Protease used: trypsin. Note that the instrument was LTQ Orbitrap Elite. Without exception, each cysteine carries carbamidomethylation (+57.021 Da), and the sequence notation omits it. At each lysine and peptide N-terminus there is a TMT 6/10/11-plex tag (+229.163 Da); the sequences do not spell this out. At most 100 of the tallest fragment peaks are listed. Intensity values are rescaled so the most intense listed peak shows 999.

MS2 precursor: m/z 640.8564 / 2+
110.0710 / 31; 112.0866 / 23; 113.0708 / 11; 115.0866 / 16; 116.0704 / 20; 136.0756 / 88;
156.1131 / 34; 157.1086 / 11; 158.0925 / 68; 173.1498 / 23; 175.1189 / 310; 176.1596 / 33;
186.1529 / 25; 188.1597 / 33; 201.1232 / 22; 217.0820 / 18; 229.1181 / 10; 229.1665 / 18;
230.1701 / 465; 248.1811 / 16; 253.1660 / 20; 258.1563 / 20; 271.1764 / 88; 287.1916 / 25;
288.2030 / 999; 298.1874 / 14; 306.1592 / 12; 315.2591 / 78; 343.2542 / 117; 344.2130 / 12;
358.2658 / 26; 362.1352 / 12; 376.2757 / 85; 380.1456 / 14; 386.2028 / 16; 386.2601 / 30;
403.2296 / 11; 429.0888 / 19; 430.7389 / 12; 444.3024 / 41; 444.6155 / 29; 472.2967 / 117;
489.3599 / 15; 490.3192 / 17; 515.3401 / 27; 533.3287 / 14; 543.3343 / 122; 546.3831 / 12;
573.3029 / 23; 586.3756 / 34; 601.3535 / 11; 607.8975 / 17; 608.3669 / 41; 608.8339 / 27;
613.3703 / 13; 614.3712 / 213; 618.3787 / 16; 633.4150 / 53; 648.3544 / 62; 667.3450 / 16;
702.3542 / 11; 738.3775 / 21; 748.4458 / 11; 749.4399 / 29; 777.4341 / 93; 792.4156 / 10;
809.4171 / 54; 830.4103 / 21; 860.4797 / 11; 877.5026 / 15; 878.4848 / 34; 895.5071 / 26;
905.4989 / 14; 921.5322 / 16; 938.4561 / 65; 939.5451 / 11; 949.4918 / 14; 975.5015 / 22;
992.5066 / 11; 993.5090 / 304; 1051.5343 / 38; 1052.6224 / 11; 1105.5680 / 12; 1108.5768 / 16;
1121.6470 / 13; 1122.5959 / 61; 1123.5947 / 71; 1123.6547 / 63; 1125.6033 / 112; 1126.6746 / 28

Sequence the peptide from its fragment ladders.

The 2+ precursor ion, m/z 640.8564, has neutral mass 1279.698 Da.

The y ladder begins at 19.018 (water plus a proton) and is read from the C-terminus:
y1 175.1189: +156.1011 = R
y2 288.2030: +113.0841 = L/I
y3 403.2296: +115.0266 = D
y5 667.3450: +264.1154 = a gap that may be T + Y (this step gives no order)
y6 738.3775: +71.0325 = A
y7 809.4171: +71.0396 = A
y8 938.4561: +129.0390 = E
MH+ - last y ion: 342.25 = L/I with the terminal +229.16

b-ion ladder, read starting at the N-terminus, from a single proton (1.007):
b1 343.2542: +342.2469 = L/I with the terminal +229.16
b2 472.2967: +129.0425 = E
b3 543.3343: +71.0376 = A
b4 614.3712: +71.0369 = A
b5 777.4341: +163.0629 = Y
b6 878.4848: +101.0507 = T
b7 993.5090: +115.0242 = D
Beyond the last b ion, up to the whole peptide (MH+, less water): 269.19 = a gap that may be L/I + R (this step gives no order)

The matching sequence is LEAAYTDLR, which has a calculated mass of 1279.698 Da. Caveat: nothing in these steps tells L from I.

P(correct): 0.99
Matched peaks:
- immonium R-NH3, 112.0866
- immonium Y, 136.0756
- y1-H2O, 157.1086
- y1-NH3, 158.0925
- y1, 175.1189
- DL-CO internal, 201.1232
- TD internal, 217.0820
- DL internal, 229.1181
- whole tag, 230.1701
- y2-NH3, 271.1764
- y2, 288.2030
- a1, 315.2591
- b1, 343.2542
- YTD-H2O internal, 362.1352
- YTD internal, 380.1456
- y3-NH3, 386.2028
- y3, 403.2296
- a2, 444.3024
- b2, 472.2967
- a3, 515.3401
- b3, 543.3343
- a4, 586.3756
- b4, 614.3712
- y5, 667.3450
- y6, 738.3775
- a5, 749.4399
- b5, 777.4341
- y7, 809.4171
- b6-H2O, 860.4797
- b6, 878.4848
- y8, 938.4561
- b7-H2O, 975.5015
- b7, 993.5090